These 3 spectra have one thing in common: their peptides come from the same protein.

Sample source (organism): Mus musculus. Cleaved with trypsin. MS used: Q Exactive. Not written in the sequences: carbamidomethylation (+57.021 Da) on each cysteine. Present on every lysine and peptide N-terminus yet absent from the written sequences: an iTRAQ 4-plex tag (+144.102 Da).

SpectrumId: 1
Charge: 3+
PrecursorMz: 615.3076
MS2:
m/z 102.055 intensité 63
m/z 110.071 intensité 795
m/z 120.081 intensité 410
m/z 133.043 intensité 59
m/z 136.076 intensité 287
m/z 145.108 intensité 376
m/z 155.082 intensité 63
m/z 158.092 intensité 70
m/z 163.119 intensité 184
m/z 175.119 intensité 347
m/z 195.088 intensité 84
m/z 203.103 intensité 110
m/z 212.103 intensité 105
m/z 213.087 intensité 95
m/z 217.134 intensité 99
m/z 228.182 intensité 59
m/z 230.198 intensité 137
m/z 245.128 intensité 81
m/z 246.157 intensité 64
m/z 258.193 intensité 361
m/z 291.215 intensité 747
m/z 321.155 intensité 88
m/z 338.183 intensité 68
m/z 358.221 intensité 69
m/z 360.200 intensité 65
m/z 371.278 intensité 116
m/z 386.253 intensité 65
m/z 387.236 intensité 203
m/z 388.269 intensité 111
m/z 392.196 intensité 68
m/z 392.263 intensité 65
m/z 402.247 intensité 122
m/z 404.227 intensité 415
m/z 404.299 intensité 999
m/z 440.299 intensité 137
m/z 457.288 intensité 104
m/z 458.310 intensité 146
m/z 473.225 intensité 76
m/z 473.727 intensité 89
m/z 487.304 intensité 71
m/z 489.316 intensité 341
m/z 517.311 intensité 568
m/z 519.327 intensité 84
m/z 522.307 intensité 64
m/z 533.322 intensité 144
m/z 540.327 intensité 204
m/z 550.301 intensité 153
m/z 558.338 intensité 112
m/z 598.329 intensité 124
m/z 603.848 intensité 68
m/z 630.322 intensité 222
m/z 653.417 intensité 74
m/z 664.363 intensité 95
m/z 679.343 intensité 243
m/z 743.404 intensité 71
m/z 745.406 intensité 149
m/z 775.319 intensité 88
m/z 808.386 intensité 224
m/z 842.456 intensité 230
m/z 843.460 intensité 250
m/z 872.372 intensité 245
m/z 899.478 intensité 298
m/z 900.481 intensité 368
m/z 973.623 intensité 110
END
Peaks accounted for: {"175.12": "y1", "338.18": "y2", "598.33": "y4", "745.41": "y5", "842.46": "y6", "899.48": "y7", "258.19": "b1", "387.24": "b2", "550.30": "b3", "679.34": "b4", "808.39": "b5", "473.23": "b6++", "158.09": "y1-NH3", "321.16": "y2-NH3", "230.20": "a1", "522.31": "a3", "392.20": "internal-PFF", "102.06": "imm. E", "110.07": "imm. H", "120.08": "imm. F", "136.08": "imm. Y", "145.11": "whole tag", "473.73": "b6++ M+1", "843.46": "y6 M+1"}
Rank 1: LEYEEHGPFFLYR - near certain, 99%

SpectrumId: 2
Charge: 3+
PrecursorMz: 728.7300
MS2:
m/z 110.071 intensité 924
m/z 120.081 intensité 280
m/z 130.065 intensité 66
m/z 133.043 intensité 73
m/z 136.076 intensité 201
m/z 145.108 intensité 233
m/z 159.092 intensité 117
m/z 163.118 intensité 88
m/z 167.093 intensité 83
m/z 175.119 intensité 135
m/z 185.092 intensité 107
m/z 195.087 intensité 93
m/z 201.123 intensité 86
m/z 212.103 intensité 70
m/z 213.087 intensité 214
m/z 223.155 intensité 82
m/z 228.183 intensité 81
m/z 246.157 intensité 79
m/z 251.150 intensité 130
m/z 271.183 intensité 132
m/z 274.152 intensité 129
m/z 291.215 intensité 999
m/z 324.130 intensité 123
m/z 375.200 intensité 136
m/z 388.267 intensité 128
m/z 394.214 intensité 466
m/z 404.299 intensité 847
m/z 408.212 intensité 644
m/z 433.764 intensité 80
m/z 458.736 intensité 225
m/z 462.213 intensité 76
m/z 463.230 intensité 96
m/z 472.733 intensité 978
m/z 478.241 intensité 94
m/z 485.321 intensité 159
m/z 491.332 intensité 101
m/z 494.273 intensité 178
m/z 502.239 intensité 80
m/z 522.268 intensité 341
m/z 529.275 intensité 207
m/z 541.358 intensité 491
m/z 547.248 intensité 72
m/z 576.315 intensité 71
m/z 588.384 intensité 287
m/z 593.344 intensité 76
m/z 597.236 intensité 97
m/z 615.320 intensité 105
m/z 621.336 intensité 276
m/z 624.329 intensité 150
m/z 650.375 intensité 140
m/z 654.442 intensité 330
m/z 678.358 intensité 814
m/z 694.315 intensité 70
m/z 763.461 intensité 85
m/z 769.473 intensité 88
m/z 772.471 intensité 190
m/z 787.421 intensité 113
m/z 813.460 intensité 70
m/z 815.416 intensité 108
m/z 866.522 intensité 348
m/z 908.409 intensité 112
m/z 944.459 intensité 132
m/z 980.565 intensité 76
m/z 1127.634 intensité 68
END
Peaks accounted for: {"291.22": "y1", "404.30": "y2", "541.36": "y3", "271.18": "y3++", "654.44": "y4", "769.47": "y5", "866.52": "y6", "433.76": "y6++", "980.57": "y7", "1127.63": "y8", "274.15": "b1", "375.20": "b2", "522.27": "b3", "621.34": "b4", "678.36": "b5", "815.42": "b6", "408.21": "b6++", "944.46": "b7", "472.73": "b7++", "529.28": "b8++", "246.16": "a1", "494.27": "a3", "593.34": "a4", "787.42": "a6", "167.09": "internal-GH-CO", "185.09": "internal-PD-CO", "195.09": "internal-GH", "212.10": "internal-NP", "213.09": "internal-PD", "223.16": "internal-IH-CO", "251.15": "internal-IH", "324.13": "internal-GHE", "463.23": "internal-PDIH", "576.32": "internal-PDIHL", "110.07": "imm. H", "120.08": "imm. F", "145.11": "whole tag"}
Rank 1: ETFVGHELFNPDIHLK - near certain, 99%

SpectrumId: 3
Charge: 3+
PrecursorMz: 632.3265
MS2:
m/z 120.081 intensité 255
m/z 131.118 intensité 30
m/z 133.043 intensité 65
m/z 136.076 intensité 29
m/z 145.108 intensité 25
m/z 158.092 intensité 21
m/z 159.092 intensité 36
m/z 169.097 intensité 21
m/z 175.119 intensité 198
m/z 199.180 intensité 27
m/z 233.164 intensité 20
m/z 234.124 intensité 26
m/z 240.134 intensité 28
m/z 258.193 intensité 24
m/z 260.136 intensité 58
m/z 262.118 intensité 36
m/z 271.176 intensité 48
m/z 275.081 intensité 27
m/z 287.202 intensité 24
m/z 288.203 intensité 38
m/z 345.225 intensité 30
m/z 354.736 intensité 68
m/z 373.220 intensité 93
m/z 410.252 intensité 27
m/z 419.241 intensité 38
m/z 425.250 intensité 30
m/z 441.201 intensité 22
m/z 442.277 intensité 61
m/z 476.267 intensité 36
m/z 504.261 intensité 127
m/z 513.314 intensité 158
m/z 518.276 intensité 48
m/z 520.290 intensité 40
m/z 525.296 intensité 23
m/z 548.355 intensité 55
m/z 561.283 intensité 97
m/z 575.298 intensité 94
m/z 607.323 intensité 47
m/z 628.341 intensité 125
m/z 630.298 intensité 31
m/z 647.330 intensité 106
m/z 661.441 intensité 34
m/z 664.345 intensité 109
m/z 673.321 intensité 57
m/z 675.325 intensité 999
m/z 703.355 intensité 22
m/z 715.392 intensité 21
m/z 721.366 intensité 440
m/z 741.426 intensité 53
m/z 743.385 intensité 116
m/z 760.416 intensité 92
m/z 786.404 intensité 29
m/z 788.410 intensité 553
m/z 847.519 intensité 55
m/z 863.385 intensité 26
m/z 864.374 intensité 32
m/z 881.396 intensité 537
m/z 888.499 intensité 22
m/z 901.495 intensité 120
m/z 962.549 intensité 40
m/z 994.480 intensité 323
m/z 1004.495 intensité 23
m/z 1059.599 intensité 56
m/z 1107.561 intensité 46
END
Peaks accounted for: {"175.12": "y1", "288.20": "y2", "419.24": "y3", "520.29": "y4", "607.32": "y5", "664.35": "y6", "721.37": "y7", "881.40": "y8", "441.20": "y8++", "994.48": "y9", "1107.56": "y10", "260.14": "b1", "373.22": "b2", "504.26": "b3", "561.28": "b4", "675.33": "b5", "788.41": "b6", "901.50": "b7", "158.09": "y1-NH3", "271.18": "y2-NH3", "703.36": "y7-H2O", "863.39": "y8-H2O", "864.37": "y8-NH3", "345.23": "a2", "476.27": "a3", "647.33": "a5", "760.42": "a6", "275.08": "internal-CGG", "133.04": "imm. C(cam)", "145.11": "whole tag"}
Rank 1: DLMGNILLCGGSTMLR - near certain, 99%

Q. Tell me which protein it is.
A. Actin-like protein 7A (Actl7a, Q9QY84).

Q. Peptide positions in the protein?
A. ETFVGHELFNPDIHLK (120-135), DLMGNILLCGGSTMLR (358-373), LEYEEHGPFFLYR (425-437).

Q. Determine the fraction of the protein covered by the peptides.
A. The peptides cover 45 of the 440 residues, i.e. 10%.